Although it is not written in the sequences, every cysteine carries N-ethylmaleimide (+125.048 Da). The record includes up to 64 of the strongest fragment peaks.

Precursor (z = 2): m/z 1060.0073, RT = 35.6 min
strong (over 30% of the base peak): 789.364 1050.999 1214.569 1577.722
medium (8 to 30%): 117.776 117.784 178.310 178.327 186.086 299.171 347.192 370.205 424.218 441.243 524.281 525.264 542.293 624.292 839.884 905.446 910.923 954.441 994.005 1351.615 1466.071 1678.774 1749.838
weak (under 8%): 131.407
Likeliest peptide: ANIAATPEHPYGTTAGGYAEK
Confidence: firm
Not ruled out: -
Theoretical neutral mass: 2118.0018 Da
Error: -0.8 ppm
Matched intensity: 88%
Bonds covered: 10 of 20
Observed mass: 2118.000 Da
Ions assigned: 186.086: b2, 299.171: b3, 347.192: y3, 370.205: b4, 424.218: b5-NH3, 441.243: b5, 524.281: b6-H2O, 525.264: b6-NH3, 542.293: b6, 624.292: y6, 789.364: y15++, 839.884: y16++, 905.446: b9, 910.923: y18++, 954.441: y10, 1050.999: p-H2O++, 1214.569: y12, 1351.615: y13, 1577.722: y15, 1678.774: y16, 1749.838: y17

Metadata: The study's record names Yarrowia lipolytica and Rhodotorula toruloides. The sample was digested using trypsin. Ions fragmented via HCD.